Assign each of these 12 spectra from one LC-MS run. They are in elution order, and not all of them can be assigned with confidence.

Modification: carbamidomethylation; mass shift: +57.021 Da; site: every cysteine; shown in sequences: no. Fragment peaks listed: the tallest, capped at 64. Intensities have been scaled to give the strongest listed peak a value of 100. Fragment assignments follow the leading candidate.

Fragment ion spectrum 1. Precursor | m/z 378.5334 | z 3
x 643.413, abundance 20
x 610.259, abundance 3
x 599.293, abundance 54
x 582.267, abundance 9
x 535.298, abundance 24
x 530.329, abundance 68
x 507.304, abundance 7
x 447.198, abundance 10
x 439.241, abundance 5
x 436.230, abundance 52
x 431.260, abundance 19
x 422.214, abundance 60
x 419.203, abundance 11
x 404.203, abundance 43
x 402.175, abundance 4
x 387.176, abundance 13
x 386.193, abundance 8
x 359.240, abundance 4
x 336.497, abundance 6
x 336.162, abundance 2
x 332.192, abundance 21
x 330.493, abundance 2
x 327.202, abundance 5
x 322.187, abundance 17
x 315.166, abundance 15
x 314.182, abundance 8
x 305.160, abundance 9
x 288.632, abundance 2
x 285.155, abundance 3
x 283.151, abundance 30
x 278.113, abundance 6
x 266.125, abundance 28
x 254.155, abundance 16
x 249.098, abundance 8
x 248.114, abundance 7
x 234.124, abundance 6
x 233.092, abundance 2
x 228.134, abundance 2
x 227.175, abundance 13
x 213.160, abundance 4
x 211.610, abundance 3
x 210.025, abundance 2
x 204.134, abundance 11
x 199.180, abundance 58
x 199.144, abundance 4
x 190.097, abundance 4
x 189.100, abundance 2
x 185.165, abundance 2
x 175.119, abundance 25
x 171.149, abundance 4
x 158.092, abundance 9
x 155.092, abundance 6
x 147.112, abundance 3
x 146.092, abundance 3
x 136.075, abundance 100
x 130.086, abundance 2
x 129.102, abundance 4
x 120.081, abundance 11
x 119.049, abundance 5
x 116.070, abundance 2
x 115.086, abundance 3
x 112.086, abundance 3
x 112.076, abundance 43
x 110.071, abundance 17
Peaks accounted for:
175.119,y1
322.187,y2
436.230,y3
599.293,y4
266.125,b2
422.214,b3
211.610,b3^2+
535.298,b4
158.092,y1-NH3
305.160,y2-NH3
419.203,y3-NH3
582.267,y4-NH3
248.114,b2-H2O
249.098,b2-NH3
404.203,b3-H2O
507.304,a4
278.113,internal YN
285.155,internal QK(+27.99)
110.071,immonium H
112.086,immonium R-NH3
120.081,immonium F
136.075,immonium Y
Likeliest peptide: HQK(+27.99)IYNFR, probability 0.90
Modified residues: formylation on K3 | Precursor error: +0.5 ppm | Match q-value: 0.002 | Species: Glycine max

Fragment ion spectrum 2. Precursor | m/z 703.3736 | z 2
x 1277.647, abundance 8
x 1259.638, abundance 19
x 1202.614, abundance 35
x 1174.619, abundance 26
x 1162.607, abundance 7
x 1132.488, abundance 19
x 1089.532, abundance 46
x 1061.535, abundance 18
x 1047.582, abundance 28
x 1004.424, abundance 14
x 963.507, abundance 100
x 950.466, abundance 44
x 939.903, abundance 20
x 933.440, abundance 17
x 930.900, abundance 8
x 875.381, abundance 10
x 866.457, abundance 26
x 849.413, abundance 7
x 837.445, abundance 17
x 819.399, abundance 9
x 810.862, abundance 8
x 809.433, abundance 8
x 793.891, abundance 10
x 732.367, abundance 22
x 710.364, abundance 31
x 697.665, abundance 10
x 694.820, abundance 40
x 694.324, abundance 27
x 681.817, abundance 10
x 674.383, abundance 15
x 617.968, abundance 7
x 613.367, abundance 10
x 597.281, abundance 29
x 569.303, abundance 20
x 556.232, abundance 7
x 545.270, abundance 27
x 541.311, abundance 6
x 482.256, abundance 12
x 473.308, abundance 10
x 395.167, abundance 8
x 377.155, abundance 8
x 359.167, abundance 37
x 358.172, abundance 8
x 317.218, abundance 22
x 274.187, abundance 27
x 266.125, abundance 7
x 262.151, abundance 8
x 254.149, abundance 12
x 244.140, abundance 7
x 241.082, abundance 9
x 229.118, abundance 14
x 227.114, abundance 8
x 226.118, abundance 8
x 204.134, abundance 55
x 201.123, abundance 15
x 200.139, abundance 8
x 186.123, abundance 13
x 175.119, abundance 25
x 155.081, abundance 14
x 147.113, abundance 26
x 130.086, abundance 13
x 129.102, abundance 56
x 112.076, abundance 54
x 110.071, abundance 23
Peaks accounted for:
147.113,y1
204.134,y2
317.218,y3
473.308,y4
674.383,y6
837.445,y7
1047.582,y9
1162.607,y10
244.140,b2
359.167,b3
569.303,b5
732.367,b6
819.399,b7
933.440,b8
1089.532,b9
545.270,b9^2+
1202.614,b10
1259.638,b11
129.102,y1-H2O
130.086,y1-NH3
186.123,y2-H2O
227.114,b2-NH3
358.172,b6-NH3^2+
541.311,a5
1061.535,a9
1174.619,a10
Likeliest peptide: SRDPIYSNK(+27.99)LGK, probability 0.90
Modified residues: formylation on K9 | Precursor error: -2.5 ppm | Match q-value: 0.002

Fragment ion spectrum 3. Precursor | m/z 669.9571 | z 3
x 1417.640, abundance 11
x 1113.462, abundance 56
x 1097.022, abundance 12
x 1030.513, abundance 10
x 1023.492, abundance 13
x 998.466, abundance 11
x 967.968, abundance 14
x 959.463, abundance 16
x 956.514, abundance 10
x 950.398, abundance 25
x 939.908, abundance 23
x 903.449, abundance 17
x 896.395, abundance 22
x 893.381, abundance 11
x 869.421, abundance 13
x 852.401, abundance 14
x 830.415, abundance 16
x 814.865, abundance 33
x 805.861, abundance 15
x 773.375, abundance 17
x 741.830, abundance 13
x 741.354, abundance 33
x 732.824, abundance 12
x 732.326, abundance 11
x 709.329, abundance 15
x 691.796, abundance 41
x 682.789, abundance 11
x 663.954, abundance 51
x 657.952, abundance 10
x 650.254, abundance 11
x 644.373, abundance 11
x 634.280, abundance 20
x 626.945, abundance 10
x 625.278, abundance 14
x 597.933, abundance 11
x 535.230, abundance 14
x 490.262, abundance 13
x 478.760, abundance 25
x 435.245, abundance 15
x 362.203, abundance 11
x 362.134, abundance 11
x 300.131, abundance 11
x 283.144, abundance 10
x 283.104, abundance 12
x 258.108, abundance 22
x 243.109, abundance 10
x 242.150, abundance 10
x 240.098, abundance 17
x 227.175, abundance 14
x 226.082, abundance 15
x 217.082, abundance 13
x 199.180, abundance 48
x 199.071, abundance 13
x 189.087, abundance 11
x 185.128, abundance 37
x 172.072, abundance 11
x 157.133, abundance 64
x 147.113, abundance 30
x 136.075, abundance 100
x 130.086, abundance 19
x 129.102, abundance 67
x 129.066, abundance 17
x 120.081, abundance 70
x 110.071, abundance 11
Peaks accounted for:
147.113,y1
1030.513,y9
691.796,y12^2+
814.865,y14^2+
896.395,y15^2+
597.933,y15^3+
939.908,y16^2+
626.945,y16^3+
217.082,b2
129.102,y1-H2O
130.086,y1-NH3
682.789,y12-H2O^2+
732.326,y13-H2O^2+
732.824,y13-NH3^2+
805.861,y14-H2O^2+
199.071,b2-H2O
362.134,b3-H2O
189.087,a2
663.954,precursor-H2O^3+
120.081,immonium F
136.075,immonium Y
Likeliest peptide: ESYFVDAQPQQKEEGSK, carrying a calcium ion in place of two protons (+37.947 Da) at an undetermined site, probability 0.40

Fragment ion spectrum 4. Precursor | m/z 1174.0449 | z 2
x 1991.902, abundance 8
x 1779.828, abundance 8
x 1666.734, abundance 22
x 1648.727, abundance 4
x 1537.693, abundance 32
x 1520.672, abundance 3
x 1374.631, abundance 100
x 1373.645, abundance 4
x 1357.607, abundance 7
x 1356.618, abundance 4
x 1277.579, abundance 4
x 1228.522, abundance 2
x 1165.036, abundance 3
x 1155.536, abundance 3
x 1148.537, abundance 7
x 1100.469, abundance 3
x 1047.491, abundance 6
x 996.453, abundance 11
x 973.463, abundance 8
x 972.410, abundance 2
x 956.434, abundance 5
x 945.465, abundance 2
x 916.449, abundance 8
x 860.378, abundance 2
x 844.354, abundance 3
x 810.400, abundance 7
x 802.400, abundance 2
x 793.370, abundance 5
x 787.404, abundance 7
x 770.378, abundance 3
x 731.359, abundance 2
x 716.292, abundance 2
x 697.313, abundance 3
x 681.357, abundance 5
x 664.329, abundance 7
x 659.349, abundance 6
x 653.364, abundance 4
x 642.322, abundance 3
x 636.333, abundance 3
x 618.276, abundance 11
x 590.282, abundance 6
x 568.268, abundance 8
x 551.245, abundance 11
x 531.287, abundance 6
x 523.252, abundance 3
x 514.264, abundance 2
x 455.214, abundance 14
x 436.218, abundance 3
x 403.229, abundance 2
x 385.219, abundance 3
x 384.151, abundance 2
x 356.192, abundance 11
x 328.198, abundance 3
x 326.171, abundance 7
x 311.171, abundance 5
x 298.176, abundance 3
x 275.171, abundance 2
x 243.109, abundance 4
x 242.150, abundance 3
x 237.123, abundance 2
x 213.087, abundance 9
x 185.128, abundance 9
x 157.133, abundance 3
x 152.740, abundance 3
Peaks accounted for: none
Likeliest peptide: none found

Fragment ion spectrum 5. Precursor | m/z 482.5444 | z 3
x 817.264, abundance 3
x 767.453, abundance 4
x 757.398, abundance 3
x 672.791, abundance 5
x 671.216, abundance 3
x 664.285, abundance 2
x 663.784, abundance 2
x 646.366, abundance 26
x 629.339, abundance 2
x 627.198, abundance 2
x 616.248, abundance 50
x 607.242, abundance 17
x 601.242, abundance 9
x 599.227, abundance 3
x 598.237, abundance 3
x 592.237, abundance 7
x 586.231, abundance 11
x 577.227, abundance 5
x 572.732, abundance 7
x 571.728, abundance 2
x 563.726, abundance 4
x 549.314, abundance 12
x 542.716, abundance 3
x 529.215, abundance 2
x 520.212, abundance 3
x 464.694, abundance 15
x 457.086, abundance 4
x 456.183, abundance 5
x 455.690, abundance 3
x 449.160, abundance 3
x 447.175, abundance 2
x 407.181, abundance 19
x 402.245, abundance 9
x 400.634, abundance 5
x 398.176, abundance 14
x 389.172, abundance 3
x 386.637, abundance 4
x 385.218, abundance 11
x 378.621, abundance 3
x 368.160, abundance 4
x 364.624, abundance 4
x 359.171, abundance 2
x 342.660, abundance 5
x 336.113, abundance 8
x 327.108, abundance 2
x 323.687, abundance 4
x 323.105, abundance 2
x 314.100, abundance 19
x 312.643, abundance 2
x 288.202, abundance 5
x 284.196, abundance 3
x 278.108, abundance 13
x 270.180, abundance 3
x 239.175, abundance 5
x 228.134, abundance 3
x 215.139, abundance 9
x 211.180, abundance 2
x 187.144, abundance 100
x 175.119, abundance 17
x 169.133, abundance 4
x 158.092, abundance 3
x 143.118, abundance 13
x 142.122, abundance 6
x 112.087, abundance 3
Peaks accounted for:
175.119,y1
288.202,y2
402.245,y3
549.314,y4
646.366,y5
323.687,y5^2+
464.694,y7^2+
529.215,y8^2+
572.732,y9^2+
616.248,y10^2+
672.791,y11^2+
215.139,b2
671.216,b6
158.092,y1-NH3
385.218,y3-NH3
629.339,y5-NH3
757.398,y6-H2O
455.690,y7-H2O^2+
456.183,y7-NH3^2+
520.212,y8-H2O^2+
563.726,y9-H2O^2+
607.242,y10-H2O^2+
663.784,y11-H2O^2+
187.144,a2
228.134,internal NL
359.171,internal PFN
457.086,internal SSED(+37.95)
112.087,immonium R-NH3
664.285,y11-H2O^2+ 13C
Likeliest peptide: TISSEDEPFNLR + a calcium ion in place of two protons (+37.947 Da) (site open), probability 0.90

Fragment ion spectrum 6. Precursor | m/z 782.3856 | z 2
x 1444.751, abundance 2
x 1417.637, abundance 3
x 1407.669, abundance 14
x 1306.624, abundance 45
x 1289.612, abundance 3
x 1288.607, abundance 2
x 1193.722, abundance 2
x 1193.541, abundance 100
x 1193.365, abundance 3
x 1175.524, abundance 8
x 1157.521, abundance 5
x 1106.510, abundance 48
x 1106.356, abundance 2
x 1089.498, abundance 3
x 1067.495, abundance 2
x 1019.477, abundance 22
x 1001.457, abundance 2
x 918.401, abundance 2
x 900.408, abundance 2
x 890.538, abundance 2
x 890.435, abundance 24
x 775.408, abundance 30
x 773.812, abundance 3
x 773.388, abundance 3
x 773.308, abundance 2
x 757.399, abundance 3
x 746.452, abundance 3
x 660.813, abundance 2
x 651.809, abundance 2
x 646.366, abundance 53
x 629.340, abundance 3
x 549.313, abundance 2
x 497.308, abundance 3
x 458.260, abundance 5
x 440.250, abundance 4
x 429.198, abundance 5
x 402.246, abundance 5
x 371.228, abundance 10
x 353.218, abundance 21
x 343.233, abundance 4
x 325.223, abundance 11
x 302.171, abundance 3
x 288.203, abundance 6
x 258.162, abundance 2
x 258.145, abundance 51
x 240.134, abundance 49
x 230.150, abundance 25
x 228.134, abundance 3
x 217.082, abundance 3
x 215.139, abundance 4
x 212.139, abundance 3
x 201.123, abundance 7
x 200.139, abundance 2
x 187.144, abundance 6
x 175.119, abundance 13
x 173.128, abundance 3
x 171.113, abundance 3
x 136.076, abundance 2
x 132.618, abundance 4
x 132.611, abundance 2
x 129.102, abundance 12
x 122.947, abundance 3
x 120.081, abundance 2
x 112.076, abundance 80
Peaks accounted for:
175.119,y1
288.203,y2
402.246,y3
549.313,y4
646.366,y5
775.408,y6
890.435,y7
1019.477,y8
1106.510,y9
1193.541,y10
1306.624,y11
1407.669,y12
258.145,b2
371.228,b3
458.260,b4
918.401,b8
629.340,y5-NH3
757.399,y6-H2O
1175.524,y10-H2O
1288.607,y11-H2O
240.134,b2-H2O
353.218,b3-H2O
440.250,b4-H2O
129.102,a1
230.150,a2
343.233,a3
173.128,internal IS-CO
187.144,internal TI-CO
200.139,internal NL-CO
201.123,internal IS
215.139,internal TI
217.082,internal SE
228.134,internal NL
302.171,internal TIS
120.081,immonium F
1289.612,y11-H2O 13C
Likeliest peptide: K(+27.99)TISSEDEPFNLR, probability 0.90
Modified residues: formylation on K1 | Precursor error: -0.6 ppm

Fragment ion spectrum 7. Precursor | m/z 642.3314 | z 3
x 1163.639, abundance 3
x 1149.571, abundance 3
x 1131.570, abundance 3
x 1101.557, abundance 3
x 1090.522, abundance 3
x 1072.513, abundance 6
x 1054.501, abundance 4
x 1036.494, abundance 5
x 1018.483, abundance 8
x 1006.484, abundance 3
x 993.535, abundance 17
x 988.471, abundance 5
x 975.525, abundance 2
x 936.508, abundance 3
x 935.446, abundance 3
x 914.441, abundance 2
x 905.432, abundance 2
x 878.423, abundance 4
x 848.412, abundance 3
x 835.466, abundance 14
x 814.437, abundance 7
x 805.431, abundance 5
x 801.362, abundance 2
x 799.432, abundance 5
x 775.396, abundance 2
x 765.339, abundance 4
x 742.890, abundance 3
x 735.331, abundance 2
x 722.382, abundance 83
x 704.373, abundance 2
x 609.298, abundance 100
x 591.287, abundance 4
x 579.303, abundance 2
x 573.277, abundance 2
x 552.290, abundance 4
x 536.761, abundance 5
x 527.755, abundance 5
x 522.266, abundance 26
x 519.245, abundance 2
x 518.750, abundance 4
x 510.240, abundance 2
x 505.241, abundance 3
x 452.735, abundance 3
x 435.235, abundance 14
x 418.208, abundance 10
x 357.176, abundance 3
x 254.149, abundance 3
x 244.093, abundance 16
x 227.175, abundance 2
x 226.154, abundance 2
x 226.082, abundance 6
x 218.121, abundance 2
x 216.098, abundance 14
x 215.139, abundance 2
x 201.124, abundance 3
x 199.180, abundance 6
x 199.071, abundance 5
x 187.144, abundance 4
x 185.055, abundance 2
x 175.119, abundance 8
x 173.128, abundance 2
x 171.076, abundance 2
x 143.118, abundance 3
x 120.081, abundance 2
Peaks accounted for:
175.119,y1
435.235,y3
218.121,y3^2+
522.266,y4
609.298,y5
722.382,y6
835.466,y7
936.508,y8
993.535,y9
1163.639,y11
244.093,b2
357.176,b3
1090.522,b9
418.208,y3-NH3
505.241,y4-NH3
591.287,y5-H2O
704.373,y6-H2O
975.525,y9-H2O
226.082,b2-H2O
801.362,b6-H2O
914.441,b7-H2O
1072.513,b9-H2O
536.761,b9-H2O^2+
216.098,a2
173.128,internal IS-CO
187.144,internal TI-CO
199.180,internal II-CO
201.124,internal IS
215.139,internal TI
227.175,internal II
Likeliest peptide: NELDK(+162.05)GIGTIISSPYR, probability 0.90
Modified residues: a hexose on K5 | Precursor error: -3.4 ppm | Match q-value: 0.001

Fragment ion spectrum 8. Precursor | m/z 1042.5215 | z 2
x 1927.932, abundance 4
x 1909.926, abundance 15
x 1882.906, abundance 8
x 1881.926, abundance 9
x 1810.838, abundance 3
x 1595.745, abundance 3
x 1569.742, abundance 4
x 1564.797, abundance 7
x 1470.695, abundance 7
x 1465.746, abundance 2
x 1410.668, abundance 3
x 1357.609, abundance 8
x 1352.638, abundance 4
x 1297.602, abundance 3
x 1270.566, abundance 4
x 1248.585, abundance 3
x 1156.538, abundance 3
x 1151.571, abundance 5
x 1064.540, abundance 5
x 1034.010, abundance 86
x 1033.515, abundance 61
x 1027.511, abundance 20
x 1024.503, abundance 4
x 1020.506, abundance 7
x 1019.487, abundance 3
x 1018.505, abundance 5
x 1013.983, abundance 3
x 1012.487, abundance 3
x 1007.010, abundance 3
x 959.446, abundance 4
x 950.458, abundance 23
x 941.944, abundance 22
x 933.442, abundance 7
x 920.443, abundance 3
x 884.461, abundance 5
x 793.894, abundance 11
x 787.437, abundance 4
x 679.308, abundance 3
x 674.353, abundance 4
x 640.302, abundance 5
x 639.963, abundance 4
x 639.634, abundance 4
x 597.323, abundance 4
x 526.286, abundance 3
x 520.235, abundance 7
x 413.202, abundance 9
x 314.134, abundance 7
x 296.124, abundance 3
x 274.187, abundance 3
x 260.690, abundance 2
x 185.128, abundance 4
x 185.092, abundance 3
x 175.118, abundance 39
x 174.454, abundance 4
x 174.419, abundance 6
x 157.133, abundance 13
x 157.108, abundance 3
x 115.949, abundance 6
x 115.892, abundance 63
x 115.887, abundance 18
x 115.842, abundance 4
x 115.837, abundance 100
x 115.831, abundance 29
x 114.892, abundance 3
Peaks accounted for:
175.118,y1
274.187,y2
674.353,y6
787.437,y7
1064.540,y9
1151.571,y10
1352.638,y12
1465.746,y13
1564.797,y14
950.458,y17^2+
1007.010,y18^2+
185.128,b2
520.235,b5
1020.506,b10
1297.602,b12
1410.668,b13
1595.745,b15
1810.838,b17
1909.926,b18
157.108,y1-H2O
884.461,y8-NH3
1248.585,y11-NH3
1881.926,y17-H2O
1882.906,y17-NH3
941.944,y17-NH3^2+
157.133,a2
1033.515,precursor-H2O^2+
1034.010,precursor-NH3^2+
185.092,internal PS
Likeliest peptide: AIPSEVLSNSYNLGQSQVR + a sodium ion in place of a proton (+21.982 Da) (site open), probability 0.90
Species: Glycine max

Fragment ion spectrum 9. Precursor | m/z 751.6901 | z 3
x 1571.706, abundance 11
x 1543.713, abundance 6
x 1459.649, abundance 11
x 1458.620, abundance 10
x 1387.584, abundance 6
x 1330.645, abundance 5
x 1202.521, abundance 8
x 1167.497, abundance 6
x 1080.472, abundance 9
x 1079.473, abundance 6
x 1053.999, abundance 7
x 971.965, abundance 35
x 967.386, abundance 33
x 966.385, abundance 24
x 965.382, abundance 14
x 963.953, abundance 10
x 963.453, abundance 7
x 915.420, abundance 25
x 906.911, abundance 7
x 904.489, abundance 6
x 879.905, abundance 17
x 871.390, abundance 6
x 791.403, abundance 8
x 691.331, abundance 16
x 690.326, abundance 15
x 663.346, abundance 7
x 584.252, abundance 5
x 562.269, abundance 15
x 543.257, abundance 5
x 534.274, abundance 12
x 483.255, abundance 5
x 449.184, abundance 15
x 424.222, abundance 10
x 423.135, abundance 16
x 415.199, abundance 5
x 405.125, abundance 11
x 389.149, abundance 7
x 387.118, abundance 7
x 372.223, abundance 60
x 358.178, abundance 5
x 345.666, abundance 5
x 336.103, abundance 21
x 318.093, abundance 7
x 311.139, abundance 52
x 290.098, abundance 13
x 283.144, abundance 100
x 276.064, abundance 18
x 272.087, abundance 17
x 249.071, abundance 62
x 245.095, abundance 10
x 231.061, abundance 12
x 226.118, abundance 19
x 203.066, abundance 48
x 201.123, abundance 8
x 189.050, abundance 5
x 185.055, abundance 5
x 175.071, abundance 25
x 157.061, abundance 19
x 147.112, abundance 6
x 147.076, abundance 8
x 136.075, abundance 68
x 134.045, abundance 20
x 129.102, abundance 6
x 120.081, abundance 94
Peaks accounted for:
147.112,y1
372.223,y3
663.346,y5
791.403,y6
904.489,y7
1330.645,y10
879.905,y14^2+
915.420,y15^2+
971.965,y16^2+
311.139,b2
424.222,b3
129.102,y1-H2O
483.255,y4-NH3
871.390,y14-NH3^2+
906.911,y15-NH3^2+
963.453,y16-NH3^2+
534.274,b5-H2O
283.144,a2
226.118,internal QP
120.081,immonium F
136.075,immonium Y
963.953,y16-NH3^2+ 13C
Likeliest peptide: FYLAGNQEQEFLQYQPQK with a sodium ion in place of a proton (+21.982 Da); the site is not settled, probability 0.90
Species: Glycine max

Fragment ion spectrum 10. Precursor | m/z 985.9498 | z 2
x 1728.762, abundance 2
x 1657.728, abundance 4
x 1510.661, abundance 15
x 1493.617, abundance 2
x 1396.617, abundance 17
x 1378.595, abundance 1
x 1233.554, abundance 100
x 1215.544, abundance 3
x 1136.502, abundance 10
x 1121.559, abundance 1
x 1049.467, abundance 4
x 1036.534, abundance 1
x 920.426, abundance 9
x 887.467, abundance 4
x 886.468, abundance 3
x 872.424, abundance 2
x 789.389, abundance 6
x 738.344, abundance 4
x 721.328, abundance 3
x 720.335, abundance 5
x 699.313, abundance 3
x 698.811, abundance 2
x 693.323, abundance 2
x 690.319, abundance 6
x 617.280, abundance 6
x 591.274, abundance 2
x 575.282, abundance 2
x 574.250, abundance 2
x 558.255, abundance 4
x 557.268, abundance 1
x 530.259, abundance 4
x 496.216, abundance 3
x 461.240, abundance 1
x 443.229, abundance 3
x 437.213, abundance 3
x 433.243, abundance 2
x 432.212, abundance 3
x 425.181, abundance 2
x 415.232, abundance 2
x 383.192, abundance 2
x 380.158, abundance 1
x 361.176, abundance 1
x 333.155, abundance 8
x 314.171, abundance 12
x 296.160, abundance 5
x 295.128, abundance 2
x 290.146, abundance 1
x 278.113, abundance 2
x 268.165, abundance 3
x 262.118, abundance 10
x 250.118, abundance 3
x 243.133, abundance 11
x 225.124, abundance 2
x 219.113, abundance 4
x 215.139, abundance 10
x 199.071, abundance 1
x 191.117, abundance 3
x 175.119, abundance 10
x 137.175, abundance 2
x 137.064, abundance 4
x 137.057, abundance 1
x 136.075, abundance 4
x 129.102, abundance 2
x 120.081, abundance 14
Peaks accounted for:
175.119,y1
290.146,y2
437.213,y3
690.319,y6
789.389,y7
920.426,y8
1049.467,y9
1136.502,y10
1233.554,y11
617.280,y11^2+
1396.617,y12
698.811,y12^2+
1510.661,y13
1657.728,y14
1728.762,y15
243.133,b2
314.171,b3
461.240,b4
575.282,b5
738.344,b6
1378.595,b12
1215.544,y11-H2O
225.124,b2-H2O
296.160,b3-H2O
443.229,b4-H2O
557.268,b5-H2O
558.255,b5-NH3
720.335,b6-H2O
215.139,a2
433.243,a4
191.117,internal AF-CO
219.113,internal AF
250.118,internal NY-CO
262.118,internal FN
278.113,internal NY
333.155,internal AFN
425.181,internal FNY
496.216,internal AFNY
120.081,immonium F
136.075,immonium Y
699.313,y12^2+ 13C
Likeliest peptide: ELAFNYPSEMVN(-17.03)GVFDR, probability 0.70

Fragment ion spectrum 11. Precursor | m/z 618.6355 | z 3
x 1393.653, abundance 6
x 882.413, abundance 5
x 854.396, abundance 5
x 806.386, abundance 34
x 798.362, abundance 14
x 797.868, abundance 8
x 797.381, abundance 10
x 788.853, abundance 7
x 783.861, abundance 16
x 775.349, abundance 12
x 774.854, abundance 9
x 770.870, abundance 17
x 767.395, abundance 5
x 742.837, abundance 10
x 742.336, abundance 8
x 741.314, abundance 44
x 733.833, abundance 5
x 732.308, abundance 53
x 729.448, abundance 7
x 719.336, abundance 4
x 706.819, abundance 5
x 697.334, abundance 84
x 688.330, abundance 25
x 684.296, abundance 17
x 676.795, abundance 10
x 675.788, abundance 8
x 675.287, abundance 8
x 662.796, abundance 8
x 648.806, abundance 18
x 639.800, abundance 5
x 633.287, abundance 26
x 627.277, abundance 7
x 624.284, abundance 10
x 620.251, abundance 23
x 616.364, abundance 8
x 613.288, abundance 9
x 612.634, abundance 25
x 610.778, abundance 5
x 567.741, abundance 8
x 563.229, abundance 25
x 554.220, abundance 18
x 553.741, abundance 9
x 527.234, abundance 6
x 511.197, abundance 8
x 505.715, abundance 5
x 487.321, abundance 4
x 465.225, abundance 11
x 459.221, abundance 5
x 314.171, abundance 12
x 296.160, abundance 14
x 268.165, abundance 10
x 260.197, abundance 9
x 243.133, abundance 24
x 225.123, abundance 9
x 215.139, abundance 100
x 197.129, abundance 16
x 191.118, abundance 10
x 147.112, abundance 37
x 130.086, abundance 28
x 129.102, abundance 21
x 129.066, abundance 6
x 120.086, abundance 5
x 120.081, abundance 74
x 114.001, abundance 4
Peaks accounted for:
147.112,y1
260.197,y2
487.321,y4
616.364,y5
729.448,y6
882.413,y7
613.288,y11^2+
648.806,y12^2+
1393.653,y13
697.334,y13^2+
770.870,y14^2+
806.386,y15^2+
243.133,b2
314.171,b3
129.102,y1-H2O
130.086,y1-NH3
639.800,y12-H2O^2+
688.330,y13-H2O^2+
797.381,y15-H2O^2+
797.868,y15-NH3^2+
225.123,b2-H2O
296.160,b3-H2O
215.139,a2
612.634,precursor-H2O^3+
129.066,internal AG
120.081,immonium F
798.362,y15-NH3^2+ 13C
Likeliest peptide: ELAFPAGSAQDIENLIK + a calcium ion in place of two protons (+37.947 Da) (site open), probability 0.90
Species: Glycine max

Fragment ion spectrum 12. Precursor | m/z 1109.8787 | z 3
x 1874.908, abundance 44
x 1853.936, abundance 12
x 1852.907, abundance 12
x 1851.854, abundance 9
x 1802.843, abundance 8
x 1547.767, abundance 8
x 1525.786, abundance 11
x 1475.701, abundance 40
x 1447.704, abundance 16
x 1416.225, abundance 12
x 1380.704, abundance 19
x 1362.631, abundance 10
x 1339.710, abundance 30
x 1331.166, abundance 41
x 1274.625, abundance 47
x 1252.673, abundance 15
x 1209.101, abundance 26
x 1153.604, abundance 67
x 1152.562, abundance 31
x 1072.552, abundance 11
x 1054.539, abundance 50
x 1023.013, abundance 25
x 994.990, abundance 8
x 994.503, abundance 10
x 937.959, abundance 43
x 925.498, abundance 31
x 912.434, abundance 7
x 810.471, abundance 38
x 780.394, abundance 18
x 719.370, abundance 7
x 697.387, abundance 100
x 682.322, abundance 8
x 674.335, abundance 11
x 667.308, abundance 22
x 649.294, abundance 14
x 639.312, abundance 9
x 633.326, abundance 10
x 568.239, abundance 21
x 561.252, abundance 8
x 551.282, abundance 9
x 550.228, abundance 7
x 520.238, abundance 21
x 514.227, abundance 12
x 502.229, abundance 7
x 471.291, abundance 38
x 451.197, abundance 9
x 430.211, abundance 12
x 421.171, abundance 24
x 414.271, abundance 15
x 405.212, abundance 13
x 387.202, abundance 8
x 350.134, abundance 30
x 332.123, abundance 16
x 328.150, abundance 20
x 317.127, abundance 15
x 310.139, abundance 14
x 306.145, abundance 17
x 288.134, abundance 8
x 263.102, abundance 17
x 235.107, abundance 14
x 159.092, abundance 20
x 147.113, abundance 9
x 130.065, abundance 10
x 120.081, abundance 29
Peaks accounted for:
147.113,y1
414.271,y4
471.291,y5
697.387,y7
810.471,y8
925.498,y9
1054.539,y10
1153.604,y11
1252.673,y12
1339.710,y13
1525.786,y14
1874.908,y17
937.959,y17^2+
994.503,y18^2+
1023.013,y19^2+
1072.552,y20^2+
1152.562,y21^2+
1209.101,y22^2+
1274.625,y23^2+
1331.166,y24^2+
1380.704,y25^2+
1416.225,y26^2+
263.102,b2
350.134,b3
568.239,b5
667.308,b6
780.394,b7
1802.843,b16
332.123,b3-H2O
550.228,b5-H2O
649.294,b6-H2O
235.107,a2
639.312,a6
288.134,internal SFA-H2O
306.145,internal SFA
317.127,internal CVG
405.212,internal SFAV
421.171,internal DSFA
430.211,internal LCVG
551.282,internal PEGPAV
120.081,immonium F
159.092,immonium W
Likeliest peptide: FDSFAVIMLCVGIPTEWSVVEDLPEGPAVK and a sodium ion in place of a proton (+21.982 Da), position not fixed by the fragments, probability 0.90

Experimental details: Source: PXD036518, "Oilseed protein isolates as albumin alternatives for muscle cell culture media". Alkaline extraction (pH 12.5), acid precipitation (pH 4.5), resolubilization at pH 7.2, 3 kDa ultrafiltration; DTT/IAA, S-trap trypsin digestion; nanoLC C18 100-min gradient, Orbitrap Exploris 480 DDA. Proteolysis: trypsin. Fragmentation: HCD; instrument: Orbitrap Exploris 480.